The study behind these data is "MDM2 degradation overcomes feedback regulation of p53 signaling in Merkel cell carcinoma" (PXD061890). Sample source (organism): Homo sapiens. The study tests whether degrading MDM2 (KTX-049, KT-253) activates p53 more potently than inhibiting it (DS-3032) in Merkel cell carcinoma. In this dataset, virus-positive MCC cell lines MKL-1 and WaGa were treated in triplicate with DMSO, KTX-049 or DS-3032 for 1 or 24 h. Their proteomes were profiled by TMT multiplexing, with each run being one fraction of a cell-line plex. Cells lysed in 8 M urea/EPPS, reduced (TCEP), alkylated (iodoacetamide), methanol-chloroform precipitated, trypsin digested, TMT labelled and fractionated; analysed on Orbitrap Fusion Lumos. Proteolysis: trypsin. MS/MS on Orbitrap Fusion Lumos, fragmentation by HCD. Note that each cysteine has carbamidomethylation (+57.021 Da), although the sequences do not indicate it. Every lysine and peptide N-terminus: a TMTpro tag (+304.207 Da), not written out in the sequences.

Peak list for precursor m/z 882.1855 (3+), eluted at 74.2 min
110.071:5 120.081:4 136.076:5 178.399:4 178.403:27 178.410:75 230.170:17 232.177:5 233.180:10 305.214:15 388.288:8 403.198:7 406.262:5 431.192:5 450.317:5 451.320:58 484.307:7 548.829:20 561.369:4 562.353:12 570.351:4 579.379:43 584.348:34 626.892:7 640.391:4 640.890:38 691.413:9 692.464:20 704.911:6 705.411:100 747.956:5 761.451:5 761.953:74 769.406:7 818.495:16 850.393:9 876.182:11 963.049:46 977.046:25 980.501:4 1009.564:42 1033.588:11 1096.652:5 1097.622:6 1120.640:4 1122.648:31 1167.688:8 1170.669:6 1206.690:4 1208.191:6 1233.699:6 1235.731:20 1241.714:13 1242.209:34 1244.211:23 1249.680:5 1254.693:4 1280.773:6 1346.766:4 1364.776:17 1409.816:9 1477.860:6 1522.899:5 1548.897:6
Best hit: TKEEALELIN[-17.0265]GYIQK
Certainty: 70%
Runners-up: nothing close
Peak assignments: 136.076 Imm-Y | 305.214 intact tag | 406.262 b1 | 431.192 internal-IN[-17.0265]GY | 451.320 y1 | 484.307 b3++ | 548.829 b4++ | 561.369 y2-H2O | 562.353 y2-NH3 | 579.379 y2 | 584.348 b5++ | 640.890 b6++ | 692.464 y3 | 705.411 b7++ | 761.953 b8++ | 818.495 b9++ | 876.182 precursor-H2O+++ | 977.046 b12++ | 1009.564 y6 | 1033.588 b13++ | 1096.652 b4 | 1097.622 b14++ | 1122.648 y7 | 1167.688 b5 | 1235.731 y8 | 1280.773 b6 | 1346.766 y9-H2O | 1364.776 y9 | 1409.816 b7 | 1477.860 y10 | 1522.899 b8 | 1548.897 y11